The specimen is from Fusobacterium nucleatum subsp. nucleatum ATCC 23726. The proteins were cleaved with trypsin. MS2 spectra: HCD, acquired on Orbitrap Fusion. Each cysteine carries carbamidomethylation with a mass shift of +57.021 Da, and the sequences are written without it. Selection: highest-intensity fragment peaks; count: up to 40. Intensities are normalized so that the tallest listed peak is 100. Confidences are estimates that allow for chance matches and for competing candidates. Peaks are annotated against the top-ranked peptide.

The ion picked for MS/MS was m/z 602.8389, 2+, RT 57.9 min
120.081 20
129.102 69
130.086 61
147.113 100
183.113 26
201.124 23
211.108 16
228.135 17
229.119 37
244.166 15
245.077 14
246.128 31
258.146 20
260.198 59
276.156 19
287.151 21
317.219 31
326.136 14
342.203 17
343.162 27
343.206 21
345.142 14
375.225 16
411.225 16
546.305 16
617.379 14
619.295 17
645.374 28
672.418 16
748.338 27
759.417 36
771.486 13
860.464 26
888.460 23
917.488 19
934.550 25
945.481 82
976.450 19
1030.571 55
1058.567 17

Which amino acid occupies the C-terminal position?
Residue: lysine (K).

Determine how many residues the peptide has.
The peptide has 10 residues.

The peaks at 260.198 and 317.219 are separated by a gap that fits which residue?
The gap comes to 57.021. The residue that fits is glycine (G), residue mass 57.021.

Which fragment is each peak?
* 120.081 = imm F
* 129.102 = y1-H2O
* 130.086 = y1-NH3
* 147.113 = y1
* 260.198 = y2
* 287.151 = b2-NH3
* 317.219 = y3
* 342.203 = int. ELV
* 546.305 = b4
* 617.379 = a5
* 645.374 = b5
* 759.417 = b6
* 860.464 = a7
* 888.460 = b7
* 917.488 = a8
* 945.481 = b8
* 1030.571 = a9
* 1058.567 = b9

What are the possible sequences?
FRELVNEGLK 99%
Probably mixed in: LNDLEDEVEK, charge 2, m/z 602.29; its peaks: b2 228.135, y2 276.156, b3 343.162, y3 375.225, y5 619.295, y6 748.338, y8 976.450